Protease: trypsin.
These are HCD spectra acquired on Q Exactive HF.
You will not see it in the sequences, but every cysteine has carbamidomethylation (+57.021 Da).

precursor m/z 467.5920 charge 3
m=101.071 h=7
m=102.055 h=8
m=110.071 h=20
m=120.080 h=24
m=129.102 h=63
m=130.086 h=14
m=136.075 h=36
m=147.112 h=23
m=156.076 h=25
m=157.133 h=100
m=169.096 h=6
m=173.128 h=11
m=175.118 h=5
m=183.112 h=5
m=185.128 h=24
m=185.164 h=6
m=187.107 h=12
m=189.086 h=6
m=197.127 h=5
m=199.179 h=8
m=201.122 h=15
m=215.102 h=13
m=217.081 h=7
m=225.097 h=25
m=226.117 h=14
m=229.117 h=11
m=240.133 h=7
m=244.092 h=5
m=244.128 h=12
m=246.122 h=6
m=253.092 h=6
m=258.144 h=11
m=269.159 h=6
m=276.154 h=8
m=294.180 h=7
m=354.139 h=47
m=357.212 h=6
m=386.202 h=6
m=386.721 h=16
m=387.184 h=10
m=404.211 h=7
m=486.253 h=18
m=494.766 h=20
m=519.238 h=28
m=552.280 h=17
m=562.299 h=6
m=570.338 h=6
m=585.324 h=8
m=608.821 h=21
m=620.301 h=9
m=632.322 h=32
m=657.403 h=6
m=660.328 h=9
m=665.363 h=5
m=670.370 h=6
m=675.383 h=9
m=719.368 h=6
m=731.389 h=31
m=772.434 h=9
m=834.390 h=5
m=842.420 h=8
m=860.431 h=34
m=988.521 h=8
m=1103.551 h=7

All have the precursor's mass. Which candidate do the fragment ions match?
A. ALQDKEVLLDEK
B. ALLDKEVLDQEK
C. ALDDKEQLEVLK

Candidate B. Series b and y, matched ions: 5 for A, 15 for B and 4 for C.

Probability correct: 0.99
Fragment annotation:
| m/z | ion |
|---|---|
| 101.071 | immonium Q |
| 102.055 | immonium E |
| 129.102 | y1-H2O |
| 130.086 | y1-NH3 |
| 147.112 | y1 |
| 157.133 | a2 |
| 185.128 | b2 |
| 201.122 | int. LD-CO |
| 229.117 | int. LD |
| 244.092 | int. DQ |
| 244.128 | int. DK |
| 258.144 | y2-H2O |
| 276.154 | y2 |
| 357.212 | int. LDK |
| 386.202 | y3-H2O |
| 387.184 | y3-NH3 |
| 404.211 | y3 |
| 486.253 | y8-NH3(2+) |
| 494.766 | y8(2+) |
| 519.238 | y4 |
| 552.280 | y9(2+) |
| 608.821 | y10(2+) |
| 632.322 | y5 |
| 665.363 | y11(2+) |
| 670.370 | b6 |
| 731.389 | y6 |
| 842.420 | y7-H2O |
| 860.431 | y7 |
| 988.521 | y8 |
| 1103.551 | y9 |